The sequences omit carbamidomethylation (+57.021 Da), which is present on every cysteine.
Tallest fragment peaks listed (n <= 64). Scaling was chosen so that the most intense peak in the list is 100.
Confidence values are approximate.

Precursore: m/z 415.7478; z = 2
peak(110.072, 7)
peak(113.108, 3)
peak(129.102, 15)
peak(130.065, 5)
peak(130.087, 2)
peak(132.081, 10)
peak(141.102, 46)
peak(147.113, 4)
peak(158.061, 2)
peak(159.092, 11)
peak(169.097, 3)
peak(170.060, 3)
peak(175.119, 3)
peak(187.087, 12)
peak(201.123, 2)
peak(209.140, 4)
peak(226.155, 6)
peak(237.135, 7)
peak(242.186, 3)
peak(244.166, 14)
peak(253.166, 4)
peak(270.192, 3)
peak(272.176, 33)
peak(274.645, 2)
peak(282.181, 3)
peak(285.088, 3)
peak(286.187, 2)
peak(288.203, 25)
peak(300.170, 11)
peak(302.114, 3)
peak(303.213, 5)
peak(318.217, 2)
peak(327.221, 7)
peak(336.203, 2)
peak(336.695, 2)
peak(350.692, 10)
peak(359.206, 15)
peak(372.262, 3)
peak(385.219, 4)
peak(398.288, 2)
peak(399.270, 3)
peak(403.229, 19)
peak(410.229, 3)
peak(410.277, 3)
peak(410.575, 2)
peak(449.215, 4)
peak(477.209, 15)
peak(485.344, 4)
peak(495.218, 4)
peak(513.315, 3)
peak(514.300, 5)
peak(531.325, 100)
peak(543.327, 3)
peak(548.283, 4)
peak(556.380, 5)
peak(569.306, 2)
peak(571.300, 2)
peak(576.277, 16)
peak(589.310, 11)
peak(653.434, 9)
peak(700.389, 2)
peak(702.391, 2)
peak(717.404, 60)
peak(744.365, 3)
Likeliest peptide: LWDIRK (toss-up) / LWDLRK (toss-up) / IWDLRK (long shot)
These differ only by I and L, which have the same mass.
Observed mass: 829.481 Da
Labelled peaks under the best match: y1-H2O (129.10) | y1-NH3 (130.09) | y1 (147.11) | immonium W (159.09) | internal IR (270.19) | a2 (272.18) | y2-NH3 (286.19) | b2 (300.17) | internal WD (302.11) | y2 (303.21) | y5-NH3^2 (350.69) | y5^2 (359.21) | internal DIR (385.22) | y3-H2O (398.29) | y3-NH3 (399.27) | y4-H2O (513.32) | y4-NH3 (514.30) | y4 (531.33) | internal WDIR (571.30) | y5 (717.40)

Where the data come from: Source organism: Homo sapiens. Fragmentation was carried out by HCD.